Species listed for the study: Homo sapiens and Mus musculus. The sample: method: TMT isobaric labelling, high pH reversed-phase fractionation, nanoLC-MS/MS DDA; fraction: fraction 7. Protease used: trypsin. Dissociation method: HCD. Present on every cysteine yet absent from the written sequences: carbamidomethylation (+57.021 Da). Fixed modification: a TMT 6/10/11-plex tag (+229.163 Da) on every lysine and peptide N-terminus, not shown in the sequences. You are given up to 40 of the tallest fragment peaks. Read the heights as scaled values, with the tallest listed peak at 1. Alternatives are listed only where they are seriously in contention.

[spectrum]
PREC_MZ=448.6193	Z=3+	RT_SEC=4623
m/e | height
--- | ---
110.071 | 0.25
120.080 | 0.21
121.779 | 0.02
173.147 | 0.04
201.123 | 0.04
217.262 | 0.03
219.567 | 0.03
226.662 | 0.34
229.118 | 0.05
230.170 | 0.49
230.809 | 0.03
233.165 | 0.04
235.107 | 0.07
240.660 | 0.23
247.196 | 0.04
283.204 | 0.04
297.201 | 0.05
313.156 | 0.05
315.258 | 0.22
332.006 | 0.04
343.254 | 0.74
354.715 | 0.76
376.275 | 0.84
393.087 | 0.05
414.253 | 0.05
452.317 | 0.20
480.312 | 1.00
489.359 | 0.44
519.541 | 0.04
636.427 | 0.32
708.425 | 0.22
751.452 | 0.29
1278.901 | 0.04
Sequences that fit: {"IHLDFLK": 0.99}
Modified residues: only the fixed ones | Chemical formula: C59[13C]8H108N12[15N]2O14 | Intensity explained: 87% | Bonds covered: 6 of 6 | Precursor neutral mass: 1342.836 Da
Fragment ions:
110.071  imm(H)
120.080  imm(F)
201.123  internal LD-CO
229.118  internal LD
230.170  intact tag
240.660  b2++
297.201  b3++
315.258  a1+
343.254  b1+
354.715  b4++
376.275  y1+
452.317  a2+
480.312  b2+
489.359  y2+
636.427  y3+
708.425  b4+
751.452  y4+